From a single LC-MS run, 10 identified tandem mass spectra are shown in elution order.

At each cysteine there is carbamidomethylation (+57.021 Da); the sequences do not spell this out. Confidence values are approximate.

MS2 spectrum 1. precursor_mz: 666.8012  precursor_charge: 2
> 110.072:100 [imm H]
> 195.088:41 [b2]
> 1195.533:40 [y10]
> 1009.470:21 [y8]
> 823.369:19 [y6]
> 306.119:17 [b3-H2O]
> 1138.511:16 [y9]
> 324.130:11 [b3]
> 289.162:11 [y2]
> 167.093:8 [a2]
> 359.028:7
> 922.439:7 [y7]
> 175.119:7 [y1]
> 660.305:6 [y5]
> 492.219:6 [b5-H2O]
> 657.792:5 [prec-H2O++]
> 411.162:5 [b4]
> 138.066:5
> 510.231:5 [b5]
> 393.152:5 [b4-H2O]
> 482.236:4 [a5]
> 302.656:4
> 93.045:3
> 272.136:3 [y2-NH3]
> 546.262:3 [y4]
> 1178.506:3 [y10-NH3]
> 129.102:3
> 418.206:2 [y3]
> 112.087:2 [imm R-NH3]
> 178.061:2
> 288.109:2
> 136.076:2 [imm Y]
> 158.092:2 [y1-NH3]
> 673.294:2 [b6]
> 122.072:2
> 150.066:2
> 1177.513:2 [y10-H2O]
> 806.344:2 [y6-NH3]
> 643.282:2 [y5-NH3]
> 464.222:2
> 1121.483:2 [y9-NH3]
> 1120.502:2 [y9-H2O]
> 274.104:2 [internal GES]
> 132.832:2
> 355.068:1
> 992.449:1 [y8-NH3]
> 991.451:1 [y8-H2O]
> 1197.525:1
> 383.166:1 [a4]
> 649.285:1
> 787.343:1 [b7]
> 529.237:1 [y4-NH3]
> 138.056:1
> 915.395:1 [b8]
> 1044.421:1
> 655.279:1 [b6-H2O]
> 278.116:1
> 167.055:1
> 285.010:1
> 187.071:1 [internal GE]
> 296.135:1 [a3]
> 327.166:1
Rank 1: HGESVYNQENR, 0.99

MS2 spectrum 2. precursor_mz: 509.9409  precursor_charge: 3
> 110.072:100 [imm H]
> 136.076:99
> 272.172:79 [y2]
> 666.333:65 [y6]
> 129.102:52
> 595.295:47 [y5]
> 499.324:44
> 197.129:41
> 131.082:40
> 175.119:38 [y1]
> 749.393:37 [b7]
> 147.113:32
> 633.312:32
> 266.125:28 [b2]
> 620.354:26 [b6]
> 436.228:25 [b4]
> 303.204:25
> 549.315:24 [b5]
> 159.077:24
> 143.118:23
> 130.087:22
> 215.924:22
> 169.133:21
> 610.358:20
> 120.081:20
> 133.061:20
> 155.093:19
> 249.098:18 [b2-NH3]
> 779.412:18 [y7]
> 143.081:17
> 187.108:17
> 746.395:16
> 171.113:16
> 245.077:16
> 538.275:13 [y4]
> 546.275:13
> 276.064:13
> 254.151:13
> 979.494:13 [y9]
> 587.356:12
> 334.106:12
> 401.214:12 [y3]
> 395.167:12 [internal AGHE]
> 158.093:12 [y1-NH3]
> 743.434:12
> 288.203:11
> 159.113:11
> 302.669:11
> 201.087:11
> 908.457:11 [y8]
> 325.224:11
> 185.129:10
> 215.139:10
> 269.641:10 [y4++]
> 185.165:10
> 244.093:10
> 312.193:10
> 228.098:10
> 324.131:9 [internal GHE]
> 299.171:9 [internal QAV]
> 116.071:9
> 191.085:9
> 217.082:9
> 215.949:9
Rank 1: HQAVLAEIAGHEPR, 0.99

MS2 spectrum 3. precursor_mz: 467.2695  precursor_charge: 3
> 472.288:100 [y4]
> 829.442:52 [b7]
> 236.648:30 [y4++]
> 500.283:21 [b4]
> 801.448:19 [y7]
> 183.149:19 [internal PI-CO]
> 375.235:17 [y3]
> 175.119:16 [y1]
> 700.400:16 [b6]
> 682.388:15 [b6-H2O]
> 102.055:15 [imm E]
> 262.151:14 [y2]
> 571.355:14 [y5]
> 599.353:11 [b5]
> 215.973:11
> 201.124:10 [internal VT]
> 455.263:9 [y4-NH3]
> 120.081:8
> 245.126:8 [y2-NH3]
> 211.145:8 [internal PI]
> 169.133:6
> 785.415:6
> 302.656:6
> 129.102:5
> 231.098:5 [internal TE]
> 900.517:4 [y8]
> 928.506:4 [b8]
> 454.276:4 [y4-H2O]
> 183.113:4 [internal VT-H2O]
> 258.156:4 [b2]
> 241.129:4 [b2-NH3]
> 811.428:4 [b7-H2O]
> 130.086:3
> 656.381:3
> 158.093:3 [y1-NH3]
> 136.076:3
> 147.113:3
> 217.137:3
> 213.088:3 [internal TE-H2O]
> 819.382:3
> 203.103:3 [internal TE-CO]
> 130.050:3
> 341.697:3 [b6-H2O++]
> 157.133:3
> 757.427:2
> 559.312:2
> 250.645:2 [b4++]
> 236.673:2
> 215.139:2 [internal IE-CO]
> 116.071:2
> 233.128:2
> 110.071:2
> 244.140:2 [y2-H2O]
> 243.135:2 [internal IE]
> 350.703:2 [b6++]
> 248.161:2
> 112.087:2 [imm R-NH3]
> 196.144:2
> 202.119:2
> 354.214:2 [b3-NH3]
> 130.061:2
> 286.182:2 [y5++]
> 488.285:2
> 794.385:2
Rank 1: TRIEVTEVPISR, 0.99

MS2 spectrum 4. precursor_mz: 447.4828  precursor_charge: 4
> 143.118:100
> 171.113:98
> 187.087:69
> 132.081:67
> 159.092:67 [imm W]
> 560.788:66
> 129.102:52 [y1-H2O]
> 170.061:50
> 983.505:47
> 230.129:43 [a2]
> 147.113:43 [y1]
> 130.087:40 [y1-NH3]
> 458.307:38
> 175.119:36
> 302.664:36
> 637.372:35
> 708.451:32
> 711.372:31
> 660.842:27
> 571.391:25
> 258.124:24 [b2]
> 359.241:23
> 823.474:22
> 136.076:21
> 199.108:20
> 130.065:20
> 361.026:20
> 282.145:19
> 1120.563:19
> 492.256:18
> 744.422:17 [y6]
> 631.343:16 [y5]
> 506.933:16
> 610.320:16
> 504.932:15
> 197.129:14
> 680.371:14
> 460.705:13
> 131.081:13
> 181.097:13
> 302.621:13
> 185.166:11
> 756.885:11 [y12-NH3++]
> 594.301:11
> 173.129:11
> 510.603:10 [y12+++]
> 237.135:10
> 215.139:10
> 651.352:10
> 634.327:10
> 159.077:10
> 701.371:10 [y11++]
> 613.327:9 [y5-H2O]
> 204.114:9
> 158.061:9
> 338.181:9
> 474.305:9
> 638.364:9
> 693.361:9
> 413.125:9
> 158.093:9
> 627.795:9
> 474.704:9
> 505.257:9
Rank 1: AWQDREKELEQNLK, 0.90
Further peaks fit a co-eluting peptide: VAVPTTVHCDHLVLAR, 4+, precursor 447.75. Ions: b2 171.113, y1 175.119, y3 359.241, y4 458.307, y5 571.391, y6 708.451, y7 823.474, y8 983.505, y9 1120.563

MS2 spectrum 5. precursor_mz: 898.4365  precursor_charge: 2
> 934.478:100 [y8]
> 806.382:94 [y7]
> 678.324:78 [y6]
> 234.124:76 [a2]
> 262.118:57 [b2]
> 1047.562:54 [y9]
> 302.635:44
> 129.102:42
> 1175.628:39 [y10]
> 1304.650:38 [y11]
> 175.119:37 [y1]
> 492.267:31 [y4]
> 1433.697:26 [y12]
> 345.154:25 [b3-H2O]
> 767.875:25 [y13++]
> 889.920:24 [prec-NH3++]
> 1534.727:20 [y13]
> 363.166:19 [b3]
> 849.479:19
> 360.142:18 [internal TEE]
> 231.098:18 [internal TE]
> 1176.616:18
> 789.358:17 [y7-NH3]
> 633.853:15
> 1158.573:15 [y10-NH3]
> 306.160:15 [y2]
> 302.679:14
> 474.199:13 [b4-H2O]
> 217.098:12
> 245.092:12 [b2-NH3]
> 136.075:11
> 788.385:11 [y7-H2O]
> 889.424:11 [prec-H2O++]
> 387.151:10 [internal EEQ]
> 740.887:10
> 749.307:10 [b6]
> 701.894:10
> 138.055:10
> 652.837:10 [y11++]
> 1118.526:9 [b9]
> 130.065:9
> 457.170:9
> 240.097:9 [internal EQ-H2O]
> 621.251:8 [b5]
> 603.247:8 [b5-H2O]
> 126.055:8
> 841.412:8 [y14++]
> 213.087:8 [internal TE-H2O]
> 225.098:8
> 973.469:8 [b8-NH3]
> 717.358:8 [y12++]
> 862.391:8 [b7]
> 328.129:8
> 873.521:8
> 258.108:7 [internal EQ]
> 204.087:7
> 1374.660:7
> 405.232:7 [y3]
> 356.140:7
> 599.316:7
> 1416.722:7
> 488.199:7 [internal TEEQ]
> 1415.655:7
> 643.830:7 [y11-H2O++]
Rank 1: NFTEEQLKQGESVMR, 0.99

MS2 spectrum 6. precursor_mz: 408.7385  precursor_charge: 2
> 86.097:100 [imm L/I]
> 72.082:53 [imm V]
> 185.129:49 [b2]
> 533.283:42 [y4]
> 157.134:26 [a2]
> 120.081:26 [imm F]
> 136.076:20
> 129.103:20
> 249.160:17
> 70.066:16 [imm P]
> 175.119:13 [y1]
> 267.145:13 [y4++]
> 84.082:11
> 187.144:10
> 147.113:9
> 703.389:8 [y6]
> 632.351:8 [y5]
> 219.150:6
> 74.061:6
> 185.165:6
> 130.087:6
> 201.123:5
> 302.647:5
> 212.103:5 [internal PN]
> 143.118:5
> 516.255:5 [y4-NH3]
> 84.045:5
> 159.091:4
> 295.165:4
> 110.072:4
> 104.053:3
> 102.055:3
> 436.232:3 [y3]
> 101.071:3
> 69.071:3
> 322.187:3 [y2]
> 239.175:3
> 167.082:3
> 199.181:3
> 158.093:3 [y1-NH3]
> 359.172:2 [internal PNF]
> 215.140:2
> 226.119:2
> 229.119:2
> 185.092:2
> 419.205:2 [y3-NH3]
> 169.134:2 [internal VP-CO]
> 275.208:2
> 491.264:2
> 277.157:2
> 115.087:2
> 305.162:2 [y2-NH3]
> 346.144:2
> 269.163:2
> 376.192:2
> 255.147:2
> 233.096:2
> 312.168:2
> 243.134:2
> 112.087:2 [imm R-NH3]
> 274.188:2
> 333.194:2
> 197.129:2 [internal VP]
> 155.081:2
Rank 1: IAVPNFR, 0.99

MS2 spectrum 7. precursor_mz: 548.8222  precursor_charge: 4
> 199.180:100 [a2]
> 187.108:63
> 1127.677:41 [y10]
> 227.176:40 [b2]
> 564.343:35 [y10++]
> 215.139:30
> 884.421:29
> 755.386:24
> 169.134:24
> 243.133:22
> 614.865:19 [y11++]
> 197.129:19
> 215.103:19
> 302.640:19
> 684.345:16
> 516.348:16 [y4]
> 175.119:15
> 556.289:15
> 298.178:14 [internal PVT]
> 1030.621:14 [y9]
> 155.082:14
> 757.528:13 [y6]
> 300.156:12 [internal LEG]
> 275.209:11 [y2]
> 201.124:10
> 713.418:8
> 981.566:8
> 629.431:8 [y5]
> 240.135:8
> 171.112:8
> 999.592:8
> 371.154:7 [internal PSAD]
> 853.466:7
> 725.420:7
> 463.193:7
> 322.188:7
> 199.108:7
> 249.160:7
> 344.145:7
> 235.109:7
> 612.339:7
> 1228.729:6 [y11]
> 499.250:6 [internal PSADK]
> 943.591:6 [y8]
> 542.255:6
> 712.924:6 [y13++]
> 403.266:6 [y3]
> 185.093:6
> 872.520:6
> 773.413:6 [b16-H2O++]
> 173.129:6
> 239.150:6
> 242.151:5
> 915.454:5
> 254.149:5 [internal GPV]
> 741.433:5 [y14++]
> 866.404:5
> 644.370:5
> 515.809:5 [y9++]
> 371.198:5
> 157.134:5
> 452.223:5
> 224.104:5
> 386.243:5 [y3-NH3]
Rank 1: LILEGANGPVTPSADKILQKK, 0.99
Further peaks fit a co-eluting peptide: DVEAQSFFR, 2+, precursor 549.76. Ions: y1 175.119, b2 215.103, y2 322.188, b3 344.145, y4 556.289, y5 684.345, y6 755.386, y7 884.421

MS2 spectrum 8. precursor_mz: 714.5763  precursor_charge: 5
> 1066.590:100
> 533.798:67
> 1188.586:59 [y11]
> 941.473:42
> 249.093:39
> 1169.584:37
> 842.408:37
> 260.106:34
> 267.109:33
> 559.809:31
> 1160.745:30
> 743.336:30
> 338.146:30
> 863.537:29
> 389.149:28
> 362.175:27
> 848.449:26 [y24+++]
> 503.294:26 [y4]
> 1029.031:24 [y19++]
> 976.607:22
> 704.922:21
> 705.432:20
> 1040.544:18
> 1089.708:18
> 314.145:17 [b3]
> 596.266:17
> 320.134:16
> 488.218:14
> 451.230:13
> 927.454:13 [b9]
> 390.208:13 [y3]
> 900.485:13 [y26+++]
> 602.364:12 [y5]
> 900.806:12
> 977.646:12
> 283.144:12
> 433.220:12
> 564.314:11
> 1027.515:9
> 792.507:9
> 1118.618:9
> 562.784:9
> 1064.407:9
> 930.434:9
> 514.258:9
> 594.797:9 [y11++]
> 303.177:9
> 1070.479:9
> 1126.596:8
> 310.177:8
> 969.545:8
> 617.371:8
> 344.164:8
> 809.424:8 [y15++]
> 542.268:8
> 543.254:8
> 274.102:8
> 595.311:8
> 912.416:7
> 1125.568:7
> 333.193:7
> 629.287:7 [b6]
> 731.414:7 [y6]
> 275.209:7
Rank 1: ANQVESLQGVGSITKPNEVTVTKPDGSTEVINTR, 0.90
Further peaks fit a co-eluting peptide: MQEVVVFGNDYK, 2+, precursor 714.85. Ions: b2 260.106, y2 310.177, b3 389.149, b4 488.218, y5 596.266, y6 743.336, y7 842.408, y8 941.473, y9 1040.544, y10 1169.584

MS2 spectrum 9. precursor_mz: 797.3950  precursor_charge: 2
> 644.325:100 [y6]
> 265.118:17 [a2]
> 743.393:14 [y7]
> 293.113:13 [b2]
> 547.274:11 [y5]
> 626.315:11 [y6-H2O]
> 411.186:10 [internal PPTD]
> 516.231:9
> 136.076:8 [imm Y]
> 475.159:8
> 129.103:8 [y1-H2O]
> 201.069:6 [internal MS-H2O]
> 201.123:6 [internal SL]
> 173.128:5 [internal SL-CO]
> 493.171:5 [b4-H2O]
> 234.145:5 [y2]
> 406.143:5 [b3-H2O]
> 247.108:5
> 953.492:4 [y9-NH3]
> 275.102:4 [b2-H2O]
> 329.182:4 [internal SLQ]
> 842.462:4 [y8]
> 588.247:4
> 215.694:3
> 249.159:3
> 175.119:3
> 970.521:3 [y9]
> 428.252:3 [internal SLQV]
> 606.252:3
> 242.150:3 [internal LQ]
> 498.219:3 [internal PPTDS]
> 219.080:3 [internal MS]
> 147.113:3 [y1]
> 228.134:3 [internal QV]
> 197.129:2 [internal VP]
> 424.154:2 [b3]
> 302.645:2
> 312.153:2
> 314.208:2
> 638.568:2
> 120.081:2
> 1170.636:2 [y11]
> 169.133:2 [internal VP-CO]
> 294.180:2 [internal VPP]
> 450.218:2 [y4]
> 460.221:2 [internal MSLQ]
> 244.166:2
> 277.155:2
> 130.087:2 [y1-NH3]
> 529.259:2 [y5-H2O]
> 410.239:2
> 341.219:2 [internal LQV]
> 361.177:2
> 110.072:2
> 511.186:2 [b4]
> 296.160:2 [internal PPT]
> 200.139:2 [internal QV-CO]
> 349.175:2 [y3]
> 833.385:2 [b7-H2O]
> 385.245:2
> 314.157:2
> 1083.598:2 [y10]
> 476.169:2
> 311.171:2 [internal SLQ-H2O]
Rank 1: EYMSLQVVPPTDSK, 0.99

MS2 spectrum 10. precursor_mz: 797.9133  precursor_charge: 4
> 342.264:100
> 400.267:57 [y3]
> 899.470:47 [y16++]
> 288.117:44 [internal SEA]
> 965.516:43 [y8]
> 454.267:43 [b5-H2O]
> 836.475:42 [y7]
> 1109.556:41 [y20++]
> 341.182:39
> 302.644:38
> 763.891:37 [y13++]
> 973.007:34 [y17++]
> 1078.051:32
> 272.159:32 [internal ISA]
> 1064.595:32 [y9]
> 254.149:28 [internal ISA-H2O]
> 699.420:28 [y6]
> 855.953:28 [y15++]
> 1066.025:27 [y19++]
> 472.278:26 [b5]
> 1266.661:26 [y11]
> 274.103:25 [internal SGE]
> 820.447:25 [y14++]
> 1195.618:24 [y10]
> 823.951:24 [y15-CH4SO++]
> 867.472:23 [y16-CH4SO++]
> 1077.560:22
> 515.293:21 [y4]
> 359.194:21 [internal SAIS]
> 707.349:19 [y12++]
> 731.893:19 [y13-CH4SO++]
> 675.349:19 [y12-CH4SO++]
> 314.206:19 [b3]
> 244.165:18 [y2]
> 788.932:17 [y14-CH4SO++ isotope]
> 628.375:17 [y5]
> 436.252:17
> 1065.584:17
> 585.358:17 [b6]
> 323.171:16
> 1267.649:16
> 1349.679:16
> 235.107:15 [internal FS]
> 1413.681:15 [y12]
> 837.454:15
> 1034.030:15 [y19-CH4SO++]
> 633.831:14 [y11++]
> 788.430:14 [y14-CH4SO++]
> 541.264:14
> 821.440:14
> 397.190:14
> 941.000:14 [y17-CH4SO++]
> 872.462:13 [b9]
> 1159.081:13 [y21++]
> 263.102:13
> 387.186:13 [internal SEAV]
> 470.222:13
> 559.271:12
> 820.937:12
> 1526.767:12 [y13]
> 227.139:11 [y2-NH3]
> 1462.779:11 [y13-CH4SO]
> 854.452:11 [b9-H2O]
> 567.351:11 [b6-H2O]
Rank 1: SLISAISEAVSGEFSALLM(+15.99)AMVEHAIDRPK, 0.99

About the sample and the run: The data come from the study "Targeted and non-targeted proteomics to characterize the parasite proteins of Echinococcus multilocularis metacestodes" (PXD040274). In terms of species, the sample is from Echinococcus multilocularis. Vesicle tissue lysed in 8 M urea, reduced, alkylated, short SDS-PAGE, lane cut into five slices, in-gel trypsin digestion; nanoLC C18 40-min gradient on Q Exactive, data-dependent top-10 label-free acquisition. The sample: material: metacestode vesicle tissue; method: nanoLC C18, Q Exactive, data-dependent label-free. The enzyme used for digestion was trypsin. Precursor fragmentation: HCD.